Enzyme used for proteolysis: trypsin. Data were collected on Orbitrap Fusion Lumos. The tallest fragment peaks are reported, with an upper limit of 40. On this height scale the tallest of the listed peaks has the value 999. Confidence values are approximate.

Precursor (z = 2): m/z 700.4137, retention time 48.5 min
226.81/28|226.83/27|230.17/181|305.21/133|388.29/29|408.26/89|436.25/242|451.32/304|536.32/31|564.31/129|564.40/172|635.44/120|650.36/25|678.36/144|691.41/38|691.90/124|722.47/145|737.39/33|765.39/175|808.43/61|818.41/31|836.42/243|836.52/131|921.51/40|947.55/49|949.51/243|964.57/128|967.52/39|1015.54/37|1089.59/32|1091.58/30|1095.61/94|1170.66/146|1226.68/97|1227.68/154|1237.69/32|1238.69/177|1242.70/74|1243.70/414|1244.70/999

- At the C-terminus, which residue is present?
  K, lysine.

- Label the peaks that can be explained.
  451.32 = y1+, 564.40 = y2+, 635.44 = y3+, 722.47 = y4+, 836.52 = y5+, 964.57 = y6+, 436.25 = b1+, 564.31 = b2+, 678.36 = b3+, 765.39 = b4+, 836.42 = b5+, 949.51 = b6+, 947.55 = y6-NH3+, 818.41 = b5-H2O+, 408.26 = a1+, 536.32 = a2+, 650.36 = a3+, 737.39 = a4+, 808.43 = a5+, 921.51 = a6+, 691.41 = p-H2O++, 691.90 = p-NH3++, 305.21 = tag ion

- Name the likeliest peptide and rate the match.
  (+304.21)-MQNSALK(+304.21)
Conf.: 0.99

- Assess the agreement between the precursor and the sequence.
  Computed m/z 700.4148, giving -1.5 ppm error.